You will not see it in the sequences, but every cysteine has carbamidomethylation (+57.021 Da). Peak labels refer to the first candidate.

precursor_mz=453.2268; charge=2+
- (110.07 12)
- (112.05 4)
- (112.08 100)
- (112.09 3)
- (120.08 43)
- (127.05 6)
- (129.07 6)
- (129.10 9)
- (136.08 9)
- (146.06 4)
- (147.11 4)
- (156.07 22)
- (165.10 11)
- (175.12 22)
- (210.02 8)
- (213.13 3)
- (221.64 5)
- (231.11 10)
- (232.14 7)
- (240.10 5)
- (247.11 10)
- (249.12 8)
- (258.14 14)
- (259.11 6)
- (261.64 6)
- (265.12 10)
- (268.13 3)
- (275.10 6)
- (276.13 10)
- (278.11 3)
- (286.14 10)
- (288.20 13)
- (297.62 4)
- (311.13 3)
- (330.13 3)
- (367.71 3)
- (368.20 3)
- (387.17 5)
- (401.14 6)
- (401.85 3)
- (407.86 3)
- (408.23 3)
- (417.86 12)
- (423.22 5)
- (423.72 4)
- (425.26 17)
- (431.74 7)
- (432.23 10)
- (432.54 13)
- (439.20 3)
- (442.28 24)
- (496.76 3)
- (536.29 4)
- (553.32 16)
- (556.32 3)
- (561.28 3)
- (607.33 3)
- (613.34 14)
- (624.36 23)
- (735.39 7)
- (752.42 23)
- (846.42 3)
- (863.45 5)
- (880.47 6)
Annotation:
112.09	imm. R-NH3
136.08	imm. Y
175.12	y1
221.64	y4 2+
232.14	y2
265.12	a2
275.10	b2-H2O
442.28	y4
556.32	y5
613.34	y6
Top hit: EYGNPIGR (high)
PTMs: none | Monoisotopic mass: 904.4403 Da | Share of listed intensity explained: 16% | Cleavages seen: 5 of 7 | Neutral mass: 904.439 Da | Stretches of unproven order: E1-Y2, P5-I6

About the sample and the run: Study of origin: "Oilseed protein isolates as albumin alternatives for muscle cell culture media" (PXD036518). Enzymatic digestion was performed using trypsin. Instrument and fragmentation method: Orbitrap Exploris 480, HCD.